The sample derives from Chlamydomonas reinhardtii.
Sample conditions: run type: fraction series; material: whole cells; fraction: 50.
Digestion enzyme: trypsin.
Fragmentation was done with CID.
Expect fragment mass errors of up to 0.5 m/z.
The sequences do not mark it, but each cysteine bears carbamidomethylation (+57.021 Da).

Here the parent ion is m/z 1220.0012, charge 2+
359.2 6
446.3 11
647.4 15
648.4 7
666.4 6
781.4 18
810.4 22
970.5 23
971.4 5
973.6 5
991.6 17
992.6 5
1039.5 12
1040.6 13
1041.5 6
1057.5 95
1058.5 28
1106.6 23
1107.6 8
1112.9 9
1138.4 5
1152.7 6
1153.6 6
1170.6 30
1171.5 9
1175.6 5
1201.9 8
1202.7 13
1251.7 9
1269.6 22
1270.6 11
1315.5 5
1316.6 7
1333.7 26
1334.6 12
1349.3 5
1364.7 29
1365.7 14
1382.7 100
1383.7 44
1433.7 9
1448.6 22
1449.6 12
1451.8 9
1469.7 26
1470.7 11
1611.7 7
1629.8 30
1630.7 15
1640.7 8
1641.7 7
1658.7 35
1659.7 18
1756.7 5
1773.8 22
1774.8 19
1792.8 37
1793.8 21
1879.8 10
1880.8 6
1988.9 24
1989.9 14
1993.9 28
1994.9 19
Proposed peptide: SEYASQDPLDYLSCYSNSPDGA
Assignment confidence: 0.99
PTMs: only the fixed ones | Formula: C103H147N25O42S | Theoretical neutral mass: 2437.9856 Da | Mass error: +0.9 ppm | Matched intensity: 90% | Protein match: SRCR domain-containing protein (CHLRE_10g458800v5, A8I0W3) | Organism: Chlamydomonas reinhardtii | Measured neutral mass: 2437.988 Da | Order taken from the database: S1-A4, S5-Q6, P8-L9, P19-A22
Peak identities: 359.2 -> y4, 446.3 -> y5, 647.4 -> y7, 666.4 -> b6, 781.4 -> b7, 810.4 -> y8, 970.5 -> y9, 971.4 -> y9 isotope, 973.6 -> b9-H2O, 991.6 -> b9, 992.6 -> b9 isotope, 1039.5 -> y10-H2O, 1057.5 -> y10, 1058.5 -> y10 isotope, 1106.6 -> b10, 1107.6 -> b10 isotope, 1152.7 -> y11-H2O, 1153.6 -> y11-NH3, 1170.6 -> y11, 1171.5 -> y11 isotope, 1251.7 -> b11-H2O, 1269.6 -> b11, 1270.6 -> b11 isotope, 1316.6 -> y12-NH3, 1333.7 -> y12, 1334.6 -> y12 isotope, 1364.7 -> b12-H2O, 1382.7 -> b12, 1383.7 -> b12 isotope, 1448.6 -> y13, 1449.6 -> y13 isotope, 1451.8 -> b13-H2O, 1469.7 -> b13, 1470.7 -> b13 isotope, 1611.7 -> b14-H2O, 1629.8 -> b14, 1630.7 -> b14 isotope, 1640.7 -> y15-H2O, 1658.7 -> y15, 1659.7 -> y15 isotope, 1756.7 -> y16-NH3, 1773.8 -> y16, 1774.8 -> y16 isotope, 1792.8 -> b15, 1793.8 -> b15 isotope, 1879.8 -> b16, 1880.8 -> b16 isotope, 1988.9 -> y18, 1989.9 -> y18 isotope, 1993.9 -> b17, 1994.9 -> b17 isotope